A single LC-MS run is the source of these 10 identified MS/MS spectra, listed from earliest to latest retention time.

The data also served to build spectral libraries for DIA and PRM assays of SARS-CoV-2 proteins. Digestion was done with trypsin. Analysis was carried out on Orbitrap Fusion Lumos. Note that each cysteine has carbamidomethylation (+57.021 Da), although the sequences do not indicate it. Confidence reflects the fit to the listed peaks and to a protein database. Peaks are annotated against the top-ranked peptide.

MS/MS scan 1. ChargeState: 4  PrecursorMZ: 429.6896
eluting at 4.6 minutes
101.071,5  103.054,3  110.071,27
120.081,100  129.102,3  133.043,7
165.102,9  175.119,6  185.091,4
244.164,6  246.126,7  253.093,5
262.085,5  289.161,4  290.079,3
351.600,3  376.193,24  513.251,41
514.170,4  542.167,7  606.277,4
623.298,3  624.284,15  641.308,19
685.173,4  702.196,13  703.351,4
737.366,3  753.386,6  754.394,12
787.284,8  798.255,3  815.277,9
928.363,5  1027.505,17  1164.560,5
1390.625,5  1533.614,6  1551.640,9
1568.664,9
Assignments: 175.119 y1 +R; 289.161 y2 +N; 376.193 y3 +S; 513.251 y4 +H; 641.308 y5 +Q; 754.394 y6 +L; 1027.505 y8 +CI; 1164.560 y9 +H; 1568.664 y12 +CED; 623.298 y5-H2O; 624.284 y5-NH3; 737.366 y6-NH3; 1390.625 y11-H2O; 1551.640 y12-NH3; 253.093 int. DH; 262.085 int. CE-CO; 290.079 int. CE; 542.167 int. CEDH; 101.071 imm. Q; 110.071 imm. H; 120.081 imm. F; 133.043 imm. C(cam)
Match: FCEDHCILQHSNR (99%)
Monoisotopic mass: 1714.7304 Da; Backbone bonds with an ion: 9 of 12; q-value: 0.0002

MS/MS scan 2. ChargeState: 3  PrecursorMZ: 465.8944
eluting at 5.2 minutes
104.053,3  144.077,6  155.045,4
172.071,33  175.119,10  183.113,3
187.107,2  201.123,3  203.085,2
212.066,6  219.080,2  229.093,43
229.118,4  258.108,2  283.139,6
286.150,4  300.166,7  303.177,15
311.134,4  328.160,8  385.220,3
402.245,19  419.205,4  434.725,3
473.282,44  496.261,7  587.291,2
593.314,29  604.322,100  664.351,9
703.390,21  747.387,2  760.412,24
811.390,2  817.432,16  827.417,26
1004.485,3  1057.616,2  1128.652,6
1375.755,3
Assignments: 175.119 y1 +R; 496.261 y4 +PSH; 593.314 y5 +P; 664.351 y6 +A; 811.390 y7 +M[+15.9949]; 229.118 b2 +LD; 747.387 y7-CH4SO; 1004.485 y10-CH4SO; 201.123 a2; 104.053 imm. M
Match: LDVGEAM[+15.9949]APPSHR (90%)
Monoisotopic mass: 1394.6612 Da; Backbone bonds with an ion: 6 of 12; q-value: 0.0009

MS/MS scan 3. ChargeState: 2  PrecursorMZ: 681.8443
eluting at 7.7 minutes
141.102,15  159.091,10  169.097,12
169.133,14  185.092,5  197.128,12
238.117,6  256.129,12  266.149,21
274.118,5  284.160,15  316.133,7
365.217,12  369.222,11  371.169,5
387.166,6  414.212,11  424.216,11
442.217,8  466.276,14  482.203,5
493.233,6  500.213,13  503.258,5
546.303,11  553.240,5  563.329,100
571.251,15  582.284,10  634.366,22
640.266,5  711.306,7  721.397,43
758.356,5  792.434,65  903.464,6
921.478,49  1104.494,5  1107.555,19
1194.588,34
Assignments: 369.222 y3 +PPR; 466.276 y4 +P; 563.329 y5 +P; 634.366 y6 +A; 721.397 y7 +S; 792.434 y8 +A; 921.478 y9 +E; 1107.555 y10 +W; 1194.588 y11 +S; 169.097 b2 +AP; 256.129 b3 +S; 571.251 b5 +WE; 546.303 y5-NH3; 903.464 y9-H2O; 238.117 b3-H2O; 553.240 b5-H2O; 711.306 b7-H2O; 141.102 a2; 185.092 int. PS; 266.149 int. APP; 274.118 int. SW; 371.169 int. PSW; 387.166 int. WEA; 500.213 int. PSWE; 159.091 imm. W
Match: APSWEASAPPPPR (99%)
Monoisotopic mass: 1361.6728 Da; Backbone bonds with an ion: 9 of 12; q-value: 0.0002

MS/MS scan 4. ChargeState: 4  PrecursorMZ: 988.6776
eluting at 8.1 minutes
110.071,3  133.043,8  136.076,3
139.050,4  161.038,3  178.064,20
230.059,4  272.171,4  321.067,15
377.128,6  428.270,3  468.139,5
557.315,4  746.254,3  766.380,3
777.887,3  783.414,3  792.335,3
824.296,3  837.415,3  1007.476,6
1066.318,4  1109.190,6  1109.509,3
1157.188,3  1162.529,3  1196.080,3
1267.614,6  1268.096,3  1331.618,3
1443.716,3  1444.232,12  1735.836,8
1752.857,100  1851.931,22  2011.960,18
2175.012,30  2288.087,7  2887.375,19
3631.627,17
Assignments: 272.171 y2 +PR; 428.270 y3 +R; 557.315 y4 +E; 783.414 y6 +PE; 777.887 y14^2; 1752.857 y16 +PT; 1851.931 y17 +V; 2011.960 y18 +C; 2175.012 y19 +Y; 2288.087 y20 +L; 1443.716 y26^2; 3631.627 y32; 321.067 b2 +CC; 468.139 b3 +F; 1066.318 b8; 766.380 y6-NH3; 837.415 y7-NH3; 1735.836 y16-NH3; 824.296 b14-NH3^2; 133.043 a1; 110.071 imm. H; 136.076 imm. Y
Match: CCFCGEDHPQQGSTLYCVPTSTNQAQAAPEERPR (90%)
Monoisotopic mass: 3950.6829 Da; Backbone bonds with an ion: 13 of 33; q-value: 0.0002

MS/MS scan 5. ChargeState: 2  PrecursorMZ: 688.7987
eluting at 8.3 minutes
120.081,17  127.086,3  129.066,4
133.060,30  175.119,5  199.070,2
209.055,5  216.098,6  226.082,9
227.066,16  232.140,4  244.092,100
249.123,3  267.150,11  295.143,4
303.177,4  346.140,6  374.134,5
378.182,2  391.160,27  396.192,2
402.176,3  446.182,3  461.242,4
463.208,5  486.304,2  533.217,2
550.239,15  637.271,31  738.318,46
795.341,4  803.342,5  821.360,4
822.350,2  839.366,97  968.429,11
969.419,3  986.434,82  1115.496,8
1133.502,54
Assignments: 175.119 y1 +R; 232.140 y2 +G; 303.177 y3 +A; 463.208 y4 +C; 550.239 y5 +S; 637.271 y6 +S; 738.318 y7 +T; 839.366 y8 +T; 986.434 y9 +F; 1133.502 y10 +F; 244.092 b2 +DQ; 391.160 b3 +F; 446.182 y4-NH3; 533.217 y5-NH3; 821.360 y8-H2O; 968.429 y9-H2O; 1115.496 y10-H2O; 226.082 b2-H2O; 227.066 b2-NH3; 374.134 b3-NH3; 216.098 a2; 129.066 int. AG; 249.123 int. FT; 267.150 int. FF-CO; 295.143 int. FF; 378.182 int. FFT-H2O; 396.192 int. FFT; 120.081 imm. F
Match: DQFFTTSSCAGR (99%)
Monoisotopic mass: 1375.5827 Da; Backbone bonds with an ion: 10 of 11; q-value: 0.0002

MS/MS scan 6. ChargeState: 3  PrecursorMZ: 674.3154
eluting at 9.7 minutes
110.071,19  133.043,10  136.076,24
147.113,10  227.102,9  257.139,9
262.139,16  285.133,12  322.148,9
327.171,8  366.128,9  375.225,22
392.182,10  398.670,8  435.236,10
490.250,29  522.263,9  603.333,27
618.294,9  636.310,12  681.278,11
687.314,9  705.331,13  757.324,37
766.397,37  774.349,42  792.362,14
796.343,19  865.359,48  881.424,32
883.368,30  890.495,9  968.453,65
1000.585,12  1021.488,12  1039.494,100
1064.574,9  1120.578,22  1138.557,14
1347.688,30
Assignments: 147.113 y1 +K; 262.139 y2 +D; 375.225 y3 +L; 490.250 y4 +D; 603.333 y5 +L; 766.397 y6 +Y; 881.424 y7 +D; 968.453 y8 +S; 1039.494 y9 +A; 1138.557 y10 +V; 322.148 b3 +SPH; 435.236 b4 +I; 522.263 b5 +S; 636.310 b6 +N; 796.343 b7 +C; 398.670 b7^2; 883.368 b8 +S; 1021.488 y9-H2O; 618.294 b6-H2O; 865.359 b8-H2O; 366.128 int. SDY; 392.182 int. DYL; 110.071 imm. H; 133.043 imm. C(cam); 136.076 imm. Y
Match: SPHISNCSVASDYLDLDK (99%)
Monoisotopic mass: 2019.9208 Da; Backbone bonds with an ion: 15 of 17; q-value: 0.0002

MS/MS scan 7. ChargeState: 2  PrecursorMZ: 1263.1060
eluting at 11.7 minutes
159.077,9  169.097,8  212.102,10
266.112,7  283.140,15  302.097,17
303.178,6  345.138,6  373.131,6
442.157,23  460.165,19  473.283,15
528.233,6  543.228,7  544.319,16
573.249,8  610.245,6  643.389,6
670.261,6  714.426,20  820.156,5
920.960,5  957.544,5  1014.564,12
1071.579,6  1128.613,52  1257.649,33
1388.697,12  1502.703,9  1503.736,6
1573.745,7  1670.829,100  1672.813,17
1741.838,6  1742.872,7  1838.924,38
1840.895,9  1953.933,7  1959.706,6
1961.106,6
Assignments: 303.178 y3 +GAR; 473.283 y5 +GL; 544.319 y6 +A; 643.389 y7 +V; 714.426 y8 +A; 957.544 y11 +GSV; 1014.564 y12 +G; 1071.579 y13 +G; 1128.613 y14 +G; 1257.649 y15 +E; 1388.697 y16 +M; 1573.745 y18 +AN; 1670.829 y19 +P; 1741.838 y20 +A; 1838.924 y21 +P; 159.077 b2 +SA; 345.138 b4 +AD; 460.165 b5 +D; 573.249 b6 +I; 212.102 b3-H2O; 442.157 b5-H2O; 670.261 b7-NH3; 169.097 int. PA; 283.140 int. NPA; 302.097 int. ADD; 373.131 int. AADD
Match: SAADDINPAPANMEGGGGSVAVAGLGAR (99%)
Monoisotopic mass: 2524.1976 Da; Backbone bonds with an ion: 19 of 27; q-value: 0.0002

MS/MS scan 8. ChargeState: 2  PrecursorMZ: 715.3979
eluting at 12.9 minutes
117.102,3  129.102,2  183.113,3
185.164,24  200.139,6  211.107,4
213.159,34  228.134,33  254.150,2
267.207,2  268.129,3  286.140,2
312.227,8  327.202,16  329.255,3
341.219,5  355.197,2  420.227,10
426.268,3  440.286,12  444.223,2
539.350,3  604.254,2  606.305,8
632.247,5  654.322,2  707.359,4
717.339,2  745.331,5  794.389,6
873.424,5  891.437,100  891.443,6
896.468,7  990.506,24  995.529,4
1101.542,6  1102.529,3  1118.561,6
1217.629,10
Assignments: 420.227 y3 +CLK; 606.305 y4 +W; 707.359 y5 +T; 794.389 y6 +S; 891.437 y7 +P; 990.506 y8 +V; 1118.561 y9 +Q; 1217.629 y10 +V; 213.159 b2 +IV; 312.227 b3 +V; 440.286 b4 +Q; 539.350 b5 +V; 129.102 y1-H2O; 873.424 y7-H2O; 1101.542 y9-NH3; 185.164 a2; 200.139 int. VQ-CO; 228.134 int. VQ; 268.129 int. PST-H2O; 286.140 int. PST; 327.202 int. VVQ; 426.268 int. VVQV; 632.247 int. PSTWC; 745.331 int. PSTWCL
Match: IVVQVPSTWCLK (99%)
Monoisotopic mass: 1428.7799 Da; Backbone bonds with an ion: 8 of 11; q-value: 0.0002

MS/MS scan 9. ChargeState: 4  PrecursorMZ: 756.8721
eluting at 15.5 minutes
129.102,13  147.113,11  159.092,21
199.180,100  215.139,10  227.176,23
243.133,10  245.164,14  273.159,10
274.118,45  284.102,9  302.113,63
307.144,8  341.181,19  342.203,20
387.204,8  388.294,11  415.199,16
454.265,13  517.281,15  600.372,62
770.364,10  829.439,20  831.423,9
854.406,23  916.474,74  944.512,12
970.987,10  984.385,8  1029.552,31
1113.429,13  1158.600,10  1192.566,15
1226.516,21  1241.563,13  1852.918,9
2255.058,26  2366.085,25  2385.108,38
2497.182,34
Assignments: 147.113 y1 +K; 388.294 y3 +KI; 600.372 y5 +PD; 829.439 y7 +ND; 916.474 y8 +S; 1029.552 y9 +I; 1158.600 y10 +E; 1852.918 y16; 2255.058 y20; 1192.566 y21^2 +E; 2497.182 y22 +L; 227.176 b2 +LI; 342.203 b3 +D; 129.102 y1-H2O; 2366.085 y21-H2O; 199.180 a2; 215.139 int. LE-CO; 243.133 int. LE; 274.118 int. DW-CO; 302.113 int. DW; 341.181 int. PDK; 415.199 int. IDW; 454.265 int. PDKI; 159.092 imm. W
Match: LIDWLEDAESHLDSELEISNDPDKIK (99%)
Monoisotopic mass: 3023.4611 Da; Backbone bonds with an ion: 13 of 25; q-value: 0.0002

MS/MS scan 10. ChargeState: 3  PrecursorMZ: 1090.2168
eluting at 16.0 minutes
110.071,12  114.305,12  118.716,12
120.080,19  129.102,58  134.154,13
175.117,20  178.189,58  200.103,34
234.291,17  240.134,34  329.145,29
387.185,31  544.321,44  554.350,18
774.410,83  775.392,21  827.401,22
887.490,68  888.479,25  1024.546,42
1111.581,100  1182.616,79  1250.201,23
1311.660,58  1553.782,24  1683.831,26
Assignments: 175.117 y1 +R; 544.321 y4 +QQL; 774.410 y6 +TE; 887.490 y7 +I; 1024.546 y8 +H; 1111.581 y9 +S; 1182.616 y10 +A; 1311.660 y11 +E; 1553.782 y13 +EL; 387.185 b3 +EKE; 240.134 b2-H2O; 200.103 int. AQ; 329.145 int. AQE; 110.071 imm. H; 120.080 imm. F
Match: EKEADFLAQEAQLLEELEASHITEQQLR (90%)
Monoisotopic mass: 3267.6259 Da; Backbone bonds with an ion: 10 of 27; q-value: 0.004